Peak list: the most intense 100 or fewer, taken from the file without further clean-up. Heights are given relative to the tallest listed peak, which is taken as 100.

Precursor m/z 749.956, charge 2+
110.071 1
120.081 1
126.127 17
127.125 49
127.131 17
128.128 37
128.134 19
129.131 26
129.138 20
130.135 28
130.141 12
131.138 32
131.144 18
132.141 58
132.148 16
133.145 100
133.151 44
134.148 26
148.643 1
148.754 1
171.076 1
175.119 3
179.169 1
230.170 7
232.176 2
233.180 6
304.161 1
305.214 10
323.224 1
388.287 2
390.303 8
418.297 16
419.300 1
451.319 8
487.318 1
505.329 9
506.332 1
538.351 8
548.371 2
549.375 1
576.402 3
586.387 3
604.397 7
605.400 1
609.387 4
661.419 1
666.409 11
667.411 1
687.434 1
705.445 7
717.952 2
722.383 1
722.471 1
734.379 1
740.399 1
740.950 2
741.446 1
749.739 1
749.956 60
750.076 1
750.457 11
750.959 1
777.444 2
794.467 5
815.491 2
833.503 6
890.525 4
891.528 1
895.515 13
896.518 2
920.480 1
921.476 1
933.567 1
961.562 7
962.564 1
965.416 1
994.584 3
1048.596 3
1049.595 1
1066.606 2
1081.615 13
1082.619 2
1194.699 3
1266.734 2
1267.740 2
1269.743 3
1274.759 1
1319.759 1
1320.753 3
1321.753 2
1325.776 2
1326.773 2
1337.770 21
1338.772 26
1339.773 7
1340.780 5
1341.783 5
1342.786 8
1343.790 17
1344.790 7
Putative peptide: [TMTpro]-ISVTQGASK[TMTpro]
How sure: 99%
Modifications: a TMTpro tag on the N-terminus and a TMTpro tag on K9 | Monoisotopic mass: 1497.9012 Da | Bond coverage: 8 of 8 | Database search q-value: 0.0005 | From protein: IgGFc-binding protein (FCGBP, Q9Y6R7) | Species: Homo sapiens | Residues the ladder does not order: none
Fragment ions: 451.319 is y1, 538.351 is y2, 609.387 is y3, 666.409 is y4, 794.467 is y5, 895.515 is y6, 994.584 is y7, 1081.615 is y8, 418.297 is b1, 505.329 is b2, 604.397 is b3, 705.445 is b4, 833.503 is b5, 890.525 is b6, 961.562 is b7, 1048.596 is b8, 777.444 is y5-NH3, 487.318 is b2-H2O, 586.387 is b3-H2O, 687.434 is b4-H2O, 815.491 is b5-H2O, 390.303 is a1, 576.402 is a3, 933.567 is a7, 740.950 is precursor-H2O^2, 749.956 is precursor^2, 305.214 is whole tag, 126.127 is tag reporter, 127.125 is tag reporter, 127.131 is tag reporter, 128.128 is tag reporter, 128.134 is tag reporter, 129.131 is tag reporter, 129.138 is tag reporter, 130.135 is tag reporter, 130.141 is tag reporter, 131.138 is tag reporter, 131.144 is tag reporter, 132.141 is tag reporter, 132.148 is tag reporter, 133.145 is tag reporter, 133.151 is tag reporter, 134.148 is tag reporter, 419.300 is b1 isotope, 506.332 is b2 isotope, 605.400 is b3 isotope, 667.411 is y4 isotope, 741.446 is precursor-H2O^2 isotope, 750.457 is precursor^2 isotope, 750.959 is precursor^2 2nd isotope, 891.528 is b6 isotope, 896.518 is y6 isotope, 962.564 is b7 isotope, 1049.595 is b8 isotope, 1082.619 is y8 isotope

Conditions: The biological source of the sample is Homo sapiens. The proteins were cleaved with trypsin. Measured on Orbitrap Exploris 480 (HCD).